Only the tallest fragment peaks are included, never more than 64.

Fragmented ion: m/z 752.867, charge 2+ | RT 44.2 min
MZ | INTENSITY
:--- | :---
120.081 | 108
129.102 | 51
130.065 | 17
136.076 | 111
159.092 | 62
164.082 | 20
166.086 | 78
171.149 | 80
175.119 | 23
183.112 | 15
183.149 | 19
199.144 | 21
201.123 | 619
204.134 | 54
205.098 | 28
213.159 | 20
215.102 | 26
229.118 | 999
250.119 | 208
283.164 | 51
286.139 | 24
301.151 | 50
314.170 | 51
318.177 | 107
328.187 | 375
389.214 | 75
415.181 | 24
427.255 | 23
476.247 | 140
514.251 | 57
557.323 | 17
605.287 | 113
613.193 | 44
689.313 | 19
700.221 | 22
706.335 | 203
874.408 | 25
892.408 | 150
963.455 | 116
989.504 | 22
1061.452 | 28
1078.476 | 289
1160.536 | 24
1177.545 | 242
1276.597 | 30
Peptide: DLVVDAWTESANGK (0.99)
Modified residues: none
Elemental formula: C65H101N17O24
Matched intensity: 81%
Bonds covered: 11 of 13
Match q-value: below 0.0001
Protein: Zinc dependent phospholipase C/S1-P1 nuclease-family protein (CCNA_01183, A0A0H3C6P5)
Position in protein: 302-315
Neutral mass: 1503.719 Da
Residues the ladder does not order: D1-L2, G13-K14
Matched peaks: 204.134 = y2, 318.177 = y3, 389.214 = y4, 476.247 = y5, 605.287 = y6, 706.335 = y7, 892.408 = y8, 963.455 = y9, 1078.476 = y10, 1177.545 = y11, 229.118 = b2, 328.187 = b3, 427.255 = b4, 129.102 = y1-H2O, 301.151 = y3-NH3, 689.313 = y7-NH3, 874.408 = y8-H2O, 1061.452 = y10-NH3, 201.123 = a2, 171.149 = internal-VV-CO, 199.144 = internal-VV, 213.159 = internal-LV, 215.102 = internal-VD, 286.139 = internal-VDA, 314.170 = internal-VVD, 159.092 = imm(W)

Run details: The biological source of the sample is Caulobacter vibrioides. The study maps protein interaction partners of the cell-division regulator DipM and its autolysin targets in Caulobacter crescentus by crosslinking co-immunoprecipitation and mass spectrometry. These runs belong to the SdpA-FLAG bait experiment, in which the FLAG-tagged lytic transglycosylase SdpA is compared with an untagged SdpA control strain. Proteolysis was carried out with trypsin. Fragmentation by HCD; spectra measured on Q Exactive Plus.